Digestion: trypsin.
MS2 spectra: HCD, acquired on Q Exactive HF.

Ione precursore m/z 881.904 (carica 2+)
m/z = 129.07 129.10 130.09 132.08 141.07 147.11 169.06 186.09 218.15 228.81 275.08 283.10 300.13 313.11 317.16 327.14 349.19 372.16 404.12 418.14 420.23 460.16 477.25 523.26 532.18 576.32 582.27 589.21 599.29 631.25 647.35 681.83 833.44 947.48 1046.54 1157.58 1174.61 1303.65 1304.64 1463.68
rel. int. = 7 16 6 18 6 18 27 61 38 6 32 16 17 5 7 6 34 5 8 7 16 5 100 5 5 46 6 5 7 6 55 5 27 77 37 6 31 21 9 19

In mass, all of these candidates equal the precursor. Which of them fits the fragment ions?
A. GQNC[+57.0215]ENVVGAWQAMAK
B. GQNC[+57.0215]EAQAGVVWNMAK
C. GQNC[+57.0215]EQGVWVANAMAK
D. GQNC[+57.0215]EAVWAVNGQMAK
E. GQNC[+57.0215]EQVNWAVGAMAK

GQNC[+57.0215]EQVNWAVGAMAK, labeled E. Match counts for b and y ions: 11 for A, 10 for B, 12 for C, 11 for D and 17 for E.

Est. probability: 99%
Annotation: 147.11 -> y(1), 218.15 -> y(2), 349.19 -> y(3), 420.23 -> y(4), 477.25 -> y(5), 576.32 -> y(6), 647.35 -> y(7), 833.44 -> y(8), 947.48 -> y(9), 1046.54 -> y(10), 1174.61 -> y(11), 1303.65 -> y(12), 1463.68 -> y(13), 186.09 -> b(2), 300.13 -> b(3), 460.16 -> b(4), 589.21 -> b(5), 129.10 -> y(1)-H2O, 130.09 -> y(1)-NH3, 1157.58 -> y(11)-NH3, 169.06 -> b(2)-NH3, 283.10 -> b(3)-NH3, 129.07 -> int GA, 275.08 -> int NC[+57.0215], 372.16 -> int NWA, 404.12 -> int NC[+57.0215]E, 418.14 -> int C[+57.0215]EQ, 532.18 -> int QNC[+57.0215]E